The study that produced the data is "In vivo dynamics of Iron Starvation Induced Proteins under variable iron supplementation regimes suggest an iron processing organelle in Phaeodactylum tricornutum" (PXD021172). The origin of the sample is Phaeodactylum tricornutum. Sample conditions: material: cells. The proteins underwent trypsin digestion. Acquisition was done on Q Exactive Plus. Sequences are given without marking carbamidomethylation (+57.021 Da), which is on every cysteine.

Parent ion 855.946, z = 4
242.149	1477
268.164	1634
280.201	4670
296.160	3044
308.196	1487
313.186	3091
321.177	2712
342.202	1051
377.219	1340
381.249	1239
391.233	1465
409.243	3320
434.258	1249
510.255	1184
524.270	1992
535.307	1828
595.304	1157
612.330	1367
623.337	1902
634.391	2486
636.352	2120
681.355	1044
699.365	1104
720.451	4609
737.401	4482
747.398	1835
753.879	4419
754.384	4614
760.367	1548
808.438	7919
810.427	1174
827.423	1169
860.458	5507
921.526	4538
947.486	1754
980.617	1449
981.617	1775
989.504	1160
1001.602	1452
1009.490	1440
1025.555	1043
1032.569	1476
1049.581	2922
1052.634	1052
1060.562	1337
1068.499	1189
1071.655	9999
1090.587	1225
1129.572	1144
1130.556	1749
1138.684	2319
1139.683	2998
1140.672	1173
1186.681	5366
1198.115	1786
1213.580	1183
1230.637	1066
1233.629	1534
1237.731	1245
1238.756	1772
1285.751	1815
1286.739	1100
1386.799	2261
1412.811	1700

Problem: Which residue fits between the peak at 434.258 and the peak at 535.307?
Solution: It works out to 101.049, which fits threonine (T) (residue mass 101.048).

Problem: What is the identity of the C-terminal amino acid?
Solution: Lysine, K.

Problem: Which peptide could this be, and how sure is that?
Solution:
  QALLDASQQATDEDVFREQLLQIATTTLSSK | confident, 99%

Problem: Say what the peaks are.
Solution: 296.16 b3-NH3; 313.19 b3; 321.18 y3; 342.20 internal LLD; 409.24 b4-NH3; 434.26 y4; 524.27 b5-NH3; 535.31 y5; 595.30 b6-NH3; 612.33 b6; 636.35 y6; 681.36 b7-H2O; 699.37 b7; 737.40 y7; 808.44 y8; 827.42 b8; 921.53 y9; 1025.56 y18++; 1049.58 y10; 1198.12 y21++; 1233.63 y22++

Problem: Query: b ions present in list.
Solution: b3, b6, b7 and b8.